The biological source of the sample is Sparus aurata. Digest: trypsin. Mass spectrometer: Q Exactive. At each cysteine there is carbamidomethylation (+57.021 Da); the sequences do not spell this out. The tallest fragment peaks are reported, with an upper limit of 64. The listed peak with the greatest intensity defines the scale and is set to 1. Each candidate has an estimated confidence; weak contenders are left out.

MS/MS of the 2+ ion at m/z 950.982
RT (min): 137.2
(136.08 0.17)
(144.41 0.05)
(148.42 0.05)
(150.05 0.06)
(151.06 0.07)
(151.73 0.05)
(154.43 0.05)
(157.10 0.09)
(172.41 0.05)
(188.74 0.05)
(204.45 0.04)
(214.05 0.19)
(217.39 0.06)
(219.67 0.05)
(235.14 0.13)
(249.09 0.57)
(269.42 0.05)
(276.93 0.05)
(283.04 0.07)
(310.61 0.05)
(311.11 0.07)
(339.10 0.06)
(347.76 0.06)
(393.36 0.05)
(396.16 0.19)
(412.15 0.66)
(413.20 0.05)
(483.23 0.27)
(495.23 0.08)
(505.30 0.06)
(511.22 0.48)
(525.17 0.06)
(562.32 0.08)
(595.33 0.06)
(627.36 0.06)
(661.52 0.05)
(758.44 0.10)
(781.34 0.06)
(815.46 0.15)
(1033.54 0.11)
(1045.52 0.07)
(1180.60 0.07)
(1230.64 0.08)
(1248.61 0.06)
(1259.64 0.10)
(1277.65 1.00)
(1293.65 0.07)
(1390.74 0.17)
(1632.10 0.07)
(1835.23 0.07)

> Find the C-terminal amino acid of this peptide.
That is lysine (K).

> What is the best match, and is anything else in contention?
TM[+15.9949]YVIPFSMGPVGSALSK
Chance of being right: 99%

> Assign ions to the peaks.
1277.65 [y13]; 412.15 [b3]; 249.09 [b2]; 511.22 [b4]; 483.23 [a4]; 136.08 [immonium Y]; 1390.74 [y14]; 815.46 [y9]; 1033.54 [y11]; 1259.64 [y13-H2O]; 758.44 [y8]; 157.10 [internal VG]; 562.32 [y6]; 1180.60 [y12]; 311.11 [internal M[+15.9949]Y]; 505.30 [y5]

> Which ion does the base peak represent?
The ion at m/z 1277.65 is y13, corresponding to the last 13 residues (PFSMGPVGSALSK), charge 1+.

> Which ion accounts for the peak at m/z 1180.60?
m/z: 1180.60 | Ion: y12 | Description: the last 12 residues (FSMGPVGSALSK), charge 1+